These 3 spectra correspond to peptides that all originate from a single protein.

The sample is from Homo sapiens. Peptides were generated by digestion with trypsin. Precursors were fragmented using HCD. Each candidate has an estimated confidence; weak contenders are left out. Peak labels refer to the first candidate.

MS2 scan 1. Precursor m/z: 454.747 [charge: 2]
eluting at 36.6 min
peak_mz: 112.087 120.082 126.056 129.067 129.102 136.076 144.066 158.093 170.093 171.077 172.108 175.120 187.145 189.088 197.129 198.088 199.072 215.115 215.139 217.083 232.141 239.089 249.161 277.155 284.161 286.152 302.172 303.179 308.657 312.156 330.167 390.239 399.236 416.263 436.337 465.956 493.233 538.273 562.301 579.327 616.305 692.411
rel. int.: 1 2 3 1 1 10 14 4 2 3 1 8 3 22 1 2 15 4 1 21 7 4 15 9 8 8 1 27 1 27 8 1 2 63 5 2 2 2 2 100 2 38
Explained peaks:
175.120 y(1) +R
232.141 y(2) +G
303.179 y(3) +A
416.263 y(4) +I
579.327 y(5) +Y
692.411 y(6) +L
217.083 b(2) +DT
330.167 b(3) +L
493.233 b(4) +Y
158.093 y(1)-NH3
215.115 y(2)-NH3
286.152 y(3)-NH3
399.236 y(4)-NH3
562.301 y(5)-NH3
199.072 b(2)-H2O
312.156 b(3)-H2O
189.088 a(2)
302.172 a(3)
129.067 AG internal
187.145 TL-CO internal
197.129 TL-H2O internal
215.139 TL internal
249.161 LY-CO internal
277.155 LY internal
390.239 LYI internal
112.087 R-NH3 immonium
136.076 Y immonium
Putative peptide: DTLYIAGR (almost certain, 99%)

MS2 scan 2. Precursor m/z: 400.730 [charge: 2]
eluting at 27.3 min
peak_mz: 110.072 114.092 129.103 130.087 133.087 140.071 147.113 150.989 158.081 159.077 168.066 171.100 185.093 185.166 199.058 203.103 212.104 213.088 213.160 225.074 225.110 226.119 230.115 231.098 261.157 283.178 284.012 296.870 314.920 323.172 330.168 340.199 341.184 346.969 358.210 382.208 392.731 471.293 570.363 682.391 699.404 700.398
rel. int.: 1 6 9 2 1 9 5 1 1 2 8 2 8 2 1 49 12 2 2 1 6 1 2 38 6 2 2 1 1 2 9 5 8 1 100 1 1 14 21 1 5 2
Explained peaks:
147.113 y(1) +K
261.157 y(2) +N
358.210 y(3) +P
471.293 y(4) +I
570.363 y(5) +V
699.404 y(6) +E
231.098 b(2) +TE
330.168 b(3) +V
129.103 y(1)-H2O
130.087 y(1)-NH3
340.199 y(3)-H2O
341.184 y(3)-NH3
213.088 b(2)-H2O
203.103 a(2)
185.166 VI-CO internal
212.104 PN internal
213.160 VI internal
Putative peptide: TEVIPNK (almost certain, 99%)

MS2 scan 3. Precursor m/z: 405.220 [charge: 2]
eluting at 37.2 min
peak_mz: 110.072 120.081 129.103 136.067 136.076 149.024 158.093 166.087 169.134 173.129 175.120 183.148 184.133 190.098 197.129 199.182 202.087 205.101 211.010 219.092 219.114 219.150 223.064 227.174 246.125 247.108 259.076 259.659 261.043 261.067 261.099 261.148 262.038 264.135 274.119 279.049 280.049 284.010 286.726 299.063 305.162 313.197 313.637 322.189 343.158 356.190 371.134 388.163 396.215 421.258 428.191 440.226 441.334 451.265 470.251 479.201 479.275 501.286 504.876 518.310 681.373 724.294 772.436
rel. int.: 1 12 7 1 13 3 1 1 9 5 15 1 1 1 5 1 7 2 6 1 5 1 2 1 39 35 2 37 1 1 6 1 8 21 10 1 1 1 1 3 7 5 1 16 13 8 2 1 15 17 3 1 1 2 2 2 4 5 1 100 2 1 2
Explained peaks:
175.120 y(1) +R
322.189 y(2) +F
421.258 y(3) +V
518.310 y(4) +P
259.659 y(4)++
681.373 y(5) +Y
158.093 y(1)-NH3
305.162 y(2)-NH3
501.286 y(4)-NH3
274.119 b(2)-H2O
264.135 a(2)
396.215 parent-H2O++
169.134 PV-CO internal
197.129 PV internal
120.081 F immonium
136.076 Y immonium
Putative peptide: QYPVFR (almost certain, 99%)

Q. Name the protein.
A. Semaphorin-6D (SEMA6D, Q8NFY4).

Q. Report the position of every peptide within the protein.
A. QYPVFR (40-45), DTLYIAGR (67-74), TEVIPNK (88-94).

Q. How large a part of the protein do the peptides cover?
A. They account for 21 of the protein's 1073 residues (2%).